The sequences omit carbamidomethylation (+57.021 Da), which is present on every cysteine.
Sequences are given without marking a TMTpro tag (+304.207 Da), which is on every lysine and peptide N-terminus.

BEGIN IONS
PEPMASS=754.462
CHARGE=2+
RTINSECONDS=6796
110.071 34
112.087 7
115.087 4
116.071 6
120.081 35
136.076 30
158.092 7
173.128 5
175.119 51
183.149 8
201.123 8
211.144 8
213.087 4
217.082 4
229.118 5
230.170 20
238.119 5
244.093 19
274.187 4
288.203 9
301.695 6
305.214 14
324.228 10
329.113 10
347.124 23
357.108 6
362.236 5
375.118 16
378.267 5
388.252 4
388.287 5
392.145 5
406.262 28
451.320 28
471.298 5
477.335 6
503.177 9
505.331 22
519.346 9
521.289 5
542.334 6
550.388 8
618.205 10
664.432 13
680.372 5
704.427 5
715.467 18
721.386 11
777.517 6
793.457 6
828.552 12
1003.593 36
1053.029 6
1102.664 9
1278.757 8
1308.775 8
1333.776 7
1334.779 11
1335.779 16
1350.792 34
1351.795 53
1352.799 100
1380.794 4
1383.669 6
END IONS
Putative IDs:
1. TVPILFASTVR (firm)
Modified residues: only the fixed ones | Elemental formula: C64[13C]7H119N15[15N]2O18 | Calculated monoisotopic mass: 1506.9095 Da | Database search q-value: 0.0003 | From protein: Long-chain fatty acid transport protein 4 (SLC27A4, Q6P1M0) | Location: 75-85 | Observed mass: 1506.909 Da
Ion assignments:
y_1: 175.119
y_9: 1003.593
imm F: 120.081
b_1: 406.262
b_2: 505.331
b_4: 715.467
whole tag: 305.214
b_5: 828.552
int. PIL: 324.228
y_10: 1102.664
y_1-NH3: 158.092
imm R-NH3: 112.087
a_2: 477.335
y_7: 793.457
int. PILFA: 542.334
a_1: 378.267
int. PILF: 471.298
y_6: 680.372
y_2: 274.187

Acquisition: The biological source of the sample is Homo sapiens. Proteins were digested with trypsin. Acquired on Orbitrap Exploris 480 with HCD.